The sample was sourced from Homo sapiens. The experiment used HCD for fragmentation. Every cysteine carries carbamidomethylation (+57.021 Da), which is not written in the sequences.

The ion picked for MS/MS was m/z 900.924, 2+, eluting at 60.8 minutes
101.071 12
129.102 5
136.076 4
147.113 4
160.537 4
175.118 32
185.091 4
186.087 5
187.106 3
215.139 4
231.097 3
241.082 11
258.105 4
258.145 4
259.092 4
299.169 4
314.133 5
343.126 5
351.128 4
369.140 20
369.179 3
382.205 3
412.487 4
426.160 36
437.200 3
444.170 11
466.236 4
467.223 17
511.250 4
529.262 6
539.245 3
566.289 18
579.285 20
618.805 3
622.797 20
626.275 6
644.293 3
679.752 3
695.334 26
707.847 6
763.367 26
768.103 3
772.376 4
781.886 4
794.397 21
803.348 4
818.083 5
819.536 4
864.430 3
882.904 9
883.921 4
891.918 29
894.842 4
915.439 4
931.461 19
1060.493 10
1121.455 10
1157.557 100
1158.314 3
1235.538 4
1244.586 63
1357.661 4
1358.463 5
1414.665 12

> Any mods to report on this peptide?
The answer is no.

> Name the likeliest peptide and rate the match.
EEQGLSPEHVEVYER [confident, 99%]

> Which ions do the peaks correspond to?
101.071 (immonium Q) | 136.076 (immonium Y) | 175.118 (y_1) | 185.091 (int. SP) | 186.087 (int. QG) | 231.097 (a_2) | 241.082 (b_2-H2O) | 258.105 (int. EQ) | 258.145 (int. GLS) | 259.092 (b_2) | 299.169 (int. QGL) | 314.133 (int. SPE) | 369.140 (b_3-H2O) | 426.160 (b_4-H2O) | 444.170 (b_4) | 466.236 (y_7++) | 467.223 (y_3) | 539.245 (b_5-H2O) | 566.289 (y_4) | 579.285 (y_9++) | 622.797 (y_10++) | 626.275 (b_6-H2O) | 644.293 (b_6) | 695.334 (y_5) | 707.847 (y_12++) | 763.367 (y_13-NH3++) | 794.397 (y_6) | 891.918 (precursor-H2O++) | 931.461 (y_7) | 1060.493 (y_8) | 1157.557 (y_9) | 1235.538 (b_11) | 1244.586 (y_10) | 1357.661 (y_11)

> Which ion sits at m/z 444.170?
The m/z 444.170 peak is b_4, meaning the first 4 residues (EEQG), charge 1+.

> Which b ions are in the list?
b2, b4, b6 and b11.

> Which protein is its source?
Protamine-2 (PRM2, P04554), residues 32 to 46.